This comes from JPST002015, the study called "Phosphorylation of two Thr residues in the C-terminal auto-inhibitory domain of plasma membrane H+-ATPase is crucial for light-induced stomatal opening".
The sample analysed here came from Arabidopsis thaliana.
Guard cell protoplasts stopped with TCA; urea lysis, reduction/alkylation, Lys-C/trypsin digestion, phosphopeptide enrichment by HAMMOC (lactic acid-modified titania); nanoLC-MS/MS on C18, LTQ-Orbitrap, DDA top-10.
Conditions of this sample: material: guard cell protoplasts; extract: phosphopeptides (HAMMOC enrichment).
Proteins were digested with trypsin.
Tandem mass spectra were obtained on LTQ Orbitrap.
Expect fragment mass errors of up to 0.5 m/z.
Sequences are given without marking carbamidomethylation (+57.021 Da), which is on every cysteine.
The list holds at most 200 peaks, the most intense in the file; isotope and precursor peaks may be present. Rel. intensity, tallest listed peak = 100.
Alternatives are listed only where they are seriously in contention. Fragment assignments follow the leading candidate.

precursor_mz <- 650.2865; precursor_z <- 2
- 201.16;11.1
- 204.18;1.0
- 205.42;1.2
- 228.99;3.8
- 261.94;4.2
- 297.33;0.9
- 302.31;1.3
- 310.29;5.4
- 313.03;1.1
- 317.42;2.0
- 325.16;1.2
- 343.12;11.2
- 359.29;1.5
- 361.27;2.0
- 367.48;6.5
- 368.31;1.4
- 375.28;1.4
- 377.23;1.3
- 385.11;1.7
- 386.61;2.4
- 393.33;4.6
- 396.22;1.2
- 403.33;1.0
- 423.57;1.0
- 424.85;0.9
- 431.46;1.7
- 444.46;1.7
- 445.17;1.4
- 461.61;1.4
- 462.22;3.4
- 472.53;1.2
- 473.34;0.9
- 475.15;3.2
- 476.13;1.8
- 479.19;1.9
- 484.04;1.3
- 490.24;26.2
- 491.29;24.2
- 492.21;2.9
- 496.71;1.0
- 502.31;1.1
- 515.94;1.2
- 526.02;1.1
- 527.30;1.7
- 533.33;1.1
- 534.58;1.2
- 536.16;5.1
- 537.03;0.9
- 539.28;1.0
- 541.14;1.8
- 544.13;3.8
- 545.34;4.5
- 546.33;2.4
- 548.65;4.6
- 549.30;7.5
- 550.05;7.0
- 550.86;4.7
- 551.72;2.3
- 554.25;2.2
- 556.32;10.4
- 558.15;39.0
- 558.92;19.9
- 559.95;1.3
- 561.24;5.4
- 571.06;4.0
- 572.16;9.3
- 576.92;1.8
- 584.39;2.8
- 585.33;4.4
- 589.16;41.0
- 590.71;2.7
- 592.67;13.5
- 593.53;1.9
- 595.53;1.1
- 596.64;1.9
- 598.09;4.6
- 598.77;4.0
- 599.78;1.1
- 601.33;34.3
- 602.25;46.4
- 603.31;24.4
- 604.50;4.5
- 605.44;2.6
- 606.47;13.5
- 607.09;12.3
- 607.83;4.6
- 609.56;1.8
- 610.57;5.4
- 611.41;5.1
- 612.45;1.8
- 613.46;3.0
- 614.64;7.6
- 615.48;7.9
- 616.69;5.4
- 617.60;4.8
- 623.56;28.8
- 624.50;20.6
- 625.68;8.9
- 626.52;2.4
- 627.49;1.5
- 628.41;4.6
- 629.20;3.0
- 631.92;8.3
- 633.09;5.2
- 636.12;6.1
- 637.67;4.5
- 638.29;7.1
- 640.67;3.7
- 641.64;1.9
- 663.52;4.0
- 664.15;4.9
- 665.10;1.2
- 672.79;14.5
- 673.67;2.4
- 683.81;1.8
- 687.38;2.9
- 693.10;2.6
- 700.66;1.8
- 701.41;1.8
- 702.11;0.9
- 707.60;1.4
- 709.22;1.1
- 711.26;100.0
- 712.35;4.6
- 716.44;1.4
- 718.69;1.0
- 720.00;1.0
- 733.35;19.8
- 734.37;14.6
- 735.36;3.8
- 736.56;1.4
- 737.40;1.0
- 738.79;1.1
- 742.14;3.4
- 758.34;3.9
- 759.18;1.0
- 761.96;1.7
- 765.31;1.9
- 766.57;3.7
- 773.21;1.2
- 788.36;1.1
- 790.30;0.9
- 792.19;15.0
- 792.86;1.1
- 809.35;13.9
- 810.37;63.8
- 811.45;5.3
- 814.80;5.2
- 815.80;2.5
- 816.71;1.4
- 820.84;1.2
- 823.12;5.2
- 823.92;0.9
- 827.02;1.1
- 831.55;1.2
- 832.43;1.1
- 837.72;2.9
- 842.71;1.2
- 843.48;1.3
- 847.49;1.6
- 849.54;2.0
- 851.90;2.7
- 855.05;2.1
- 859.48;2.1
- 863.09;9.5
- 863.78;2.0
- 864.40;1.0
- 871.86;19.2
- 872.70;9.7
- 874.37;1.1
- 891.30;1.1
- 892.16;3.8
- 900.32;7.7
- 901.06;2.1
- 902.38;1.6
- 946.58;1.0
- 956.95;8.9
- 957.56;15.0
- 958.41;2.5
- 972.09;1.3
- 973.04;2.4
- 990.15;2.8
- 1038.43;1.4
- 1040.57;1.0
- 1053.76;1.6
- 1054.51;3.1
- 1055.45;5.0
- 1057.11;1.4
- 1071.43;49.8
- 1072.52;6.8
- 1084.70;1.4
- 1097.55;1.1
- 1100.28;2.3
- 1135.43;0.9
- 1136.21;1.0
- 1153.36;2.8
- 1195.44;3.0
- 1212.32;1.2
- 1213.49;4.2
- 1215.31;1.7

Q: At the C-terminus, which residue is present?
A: It is lysine (K).

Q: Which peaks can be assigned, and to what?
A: 310.29 (y(2) +YK), 711.26 (y(5) +GYT(ph)), 810.37 (y(6) +V), 957.56 (y(7) +F), 1071.43 (y(8) +N), 592.67 (y(9) 2+ +I), 343.12 (b(3) +DIN), 490.24 (b(4) +F), 589.16 (b(5) +V), 809.35 (b(7) +GY), 1153.36 (b(9) +T(ph)Y), 393.33 (y(3)-H3PO4), 556.32 (y(4)-H3PO4), 859.48 (y(7)-H3PO4), 572.16 (b(5)-NH3), 1055.45 (b(9)-H3PO4), 201.16 (a(2)), 462.22 (a(4)), 601.33 (precursor-H3PO4 2+), 811.45 (y(6) iso1), 958.41 (y(7) iso1), 1072.52 (y(8) iso1)

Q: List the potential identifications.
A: DINFVGYT(ph)YK, 0.99

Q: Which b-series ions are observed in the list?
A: b3, b4, b5, b7 and b9.

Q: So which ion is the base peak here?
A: The peak at m/z 711.26 belongs to y(5), i.e. the last 5 residues (GYTYK), charge 1+.

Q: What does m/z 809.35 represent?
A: The signal at m/z 809.35 corresponds to b(7), namely the first 7 residues (DINFVGY), charge 1+.